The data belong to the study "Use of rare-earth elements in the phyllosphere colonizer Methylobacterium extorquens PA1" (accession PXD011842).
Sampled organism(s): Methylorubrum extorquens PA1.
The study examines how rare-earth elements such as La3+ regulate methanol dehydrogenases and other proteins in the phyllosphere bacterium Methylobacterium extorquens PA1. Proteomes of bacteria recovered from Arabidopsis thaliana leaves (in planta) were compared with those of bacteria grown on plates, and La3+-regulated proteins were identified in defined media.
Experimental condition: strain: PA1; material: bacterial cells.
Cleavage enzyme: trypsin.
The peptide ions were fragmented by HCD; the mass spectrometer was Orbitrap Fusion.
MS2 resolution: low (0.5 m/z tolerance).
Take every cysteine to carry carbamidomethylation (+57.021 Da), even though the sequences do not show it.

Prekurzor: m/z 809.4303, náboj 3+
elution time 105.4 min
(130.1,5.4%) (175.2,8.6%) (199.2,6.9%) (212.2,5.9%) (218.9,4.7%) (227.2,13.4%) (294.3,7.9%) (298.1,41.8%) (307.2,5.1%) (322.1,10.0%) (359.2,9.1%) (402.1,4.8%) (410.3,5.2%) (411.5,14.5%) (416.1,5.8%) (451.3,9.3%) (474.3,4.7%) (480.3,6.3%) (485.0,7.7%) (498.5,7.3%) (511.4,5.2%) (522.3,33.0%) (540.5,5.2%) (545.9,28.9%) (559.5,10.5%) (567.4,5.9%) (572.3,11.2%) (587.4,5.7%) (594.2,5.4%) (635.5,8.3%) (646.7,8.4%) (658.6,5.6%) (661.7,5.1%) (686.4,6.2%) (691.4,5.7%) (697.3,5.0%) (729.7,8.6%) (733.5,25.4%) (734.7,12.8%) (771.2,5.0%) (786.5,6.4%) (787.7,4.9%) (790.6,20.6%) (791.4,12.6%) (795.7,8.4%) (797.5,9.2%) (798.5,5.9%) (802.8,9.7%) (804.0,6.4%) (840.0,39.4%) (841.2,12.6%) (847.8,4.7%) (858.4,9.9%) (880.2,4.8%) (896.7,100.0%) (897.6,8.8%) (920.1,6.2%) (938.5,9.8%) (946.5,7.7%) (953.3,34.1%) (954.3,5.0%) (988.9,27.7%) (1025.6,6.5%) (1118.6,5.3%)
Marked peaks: 175.2 (y1 +R), 359.2 (y3 +AI), 559.5 (y5 +AE), 658.6 (y6 +V), 545.9 (y9^2+ +RFE), 733.5 (y12^2+ +PYD), 790.6 (y13^2+ +N), 840.0 (y14^2+ +V), 896.7 (y15^2+ +L), 953.3 (y16^2+ +L), 988.9 (y17^2+ +A), 322.1 (b3 +(pyro)-QLP), 451.3 (b4 +E), 522.3 (b5 +A), 635.5 (b6 +L), 294.3 (a3)
Peptide matches:
1. (pyro)-QLPEALLVNPYDRFEVAEAIR	99%
Chemical formula: C111H172N28O33 | Precursor error: +2.0 ppm | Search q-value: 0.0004 | From protein: Trehalose-6-phosphate synthase (otsA, A0A1S1P7S5) | Organism: Methylorubrum extorquens | Measured neutral mass: 2425.269 Da